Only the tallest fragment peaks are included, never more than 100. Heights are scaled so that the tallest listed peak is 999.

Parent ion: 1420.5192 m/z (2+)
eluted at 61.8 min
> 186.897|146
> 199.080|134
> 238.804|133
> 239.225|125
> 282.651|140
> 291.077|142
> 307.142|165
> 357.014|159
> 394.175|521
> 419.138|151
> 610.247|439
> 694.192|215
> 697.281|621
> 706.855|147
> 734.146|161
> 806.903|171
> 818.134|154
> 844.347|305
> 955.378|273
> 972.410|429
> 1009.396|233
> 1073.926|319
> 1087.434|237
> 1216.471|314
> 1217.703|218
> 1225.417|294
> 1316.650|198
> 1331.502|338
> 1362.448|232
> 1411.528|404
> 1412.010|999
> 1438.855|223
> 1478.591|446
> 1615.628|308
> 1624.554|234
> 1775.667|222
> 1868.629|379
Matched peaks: 291.08 b2; 307.14 y2; 394.18 y3; 419.14 b3; 610.25 y5; 694.19 b5; 697.28 y6; 844.35 y7; 955.38 y8-NH3; 972.41 y8; 1009.40 y16++; 1073.93 y17++; 1087.43 y9; 1216.47 y10; 1225.42 b9; 1331.50 y11; 1362.45 b10; 1411.53 precursor-H2O++; 1412.01 precursor-NH3++; 1478.59 y12; 1615.63 y13; 1624.55 b12; 1775.67 y14; 1868.63 b14
Best match: C(+39.99)FQC(+57.02)DENKC(+57.02)HFDEDQFSSESC(+57.02)K [0.75]

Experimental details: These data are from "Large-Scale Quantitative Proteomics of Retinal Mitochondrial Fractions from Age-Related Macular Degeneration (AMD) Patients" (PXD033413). Sample: Homo sapiens. Recorded for this sample: material: retinal pigment epithelium, organelle-enriched fraction; clinical group: early AMD (Minnesota Grading System stage 2). Proteolysis: trypsin. Acquisition was done on Orbitrap Fusion Lumos.